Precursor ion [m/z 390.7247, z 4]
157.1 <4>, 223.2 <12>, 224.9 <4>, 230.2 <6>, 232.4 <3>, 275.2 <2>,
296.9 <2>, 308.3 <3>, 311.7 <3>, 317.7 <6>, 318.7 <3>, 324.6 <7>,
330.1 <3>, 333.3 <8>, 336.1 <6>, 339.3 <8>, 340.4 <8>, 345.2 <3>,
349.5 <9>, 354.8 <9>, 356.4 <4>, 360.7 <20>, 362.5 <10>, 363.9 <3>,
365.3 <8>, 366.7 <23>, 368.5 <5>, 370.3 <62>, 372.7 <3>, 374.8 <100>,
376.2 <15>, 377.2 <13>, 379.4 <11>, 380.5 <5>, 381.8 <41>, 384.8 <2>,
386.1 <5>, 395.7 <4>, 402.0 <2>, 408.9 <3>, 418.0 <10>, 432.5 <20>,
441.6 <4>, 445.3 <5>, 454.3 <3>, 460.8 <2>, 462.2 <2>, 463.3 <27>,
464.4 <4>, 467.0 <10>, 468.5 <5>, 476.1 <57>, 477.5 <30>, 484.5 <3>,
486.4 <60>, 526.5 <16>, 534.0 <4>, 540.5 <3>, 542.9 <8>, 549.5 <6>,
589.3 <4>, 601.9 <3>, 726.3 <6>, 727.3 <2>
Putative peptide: [+229.1629]-FVIHHSM[+15.9949]SK[+229.1629]
How sure: firm
Error: +0.1 ppm; Share of listed intensity explained: 38%; Backbone bonds with an ion: 6 of 8; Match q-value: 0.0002; Protein match: ATP-dependent DNA helicase Q1 (RECQL, P46063); Position in protein: 385-393; Species: Homo sapiens; Precursor neutral mass: 1558.870 Da; Order taken from the database: F1-V2, S6-M7
Interpreted peaks: y1 = 376.2 | y2 = 463.3 | y4^2 = 349.5 | y5^2 = 418.0 | y6^2 = 486.4 | y7^2 = 542.9 | y7^3 = 362.5 | b3 = 589.3 | b4 = 726.3 | b5^2 = 432.5 | b7^3 = 366.7 | y2-H2O = 445.3 | b4-H2O^2 = 354.8 | b6-H2O^2 = 467.0 | b6^2 or b2 = 476.1 | y2 iso1 = 464.4 | b4 iso1 = 727.3

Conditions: Sample: Homo sapiens. Conditions of this sample: run type: fraction series; material: hiPSC-derived pancreatic endocrine cells and adult pancreatic islets (mixed in TMT pool); extract: basic pH reversed-phase peptide fraction. The protease here was trypsin. The fragmentation method was CID, and the measurements were made on Orbitrap Fusion. Fragment m/z values are accurate only to about 0.5.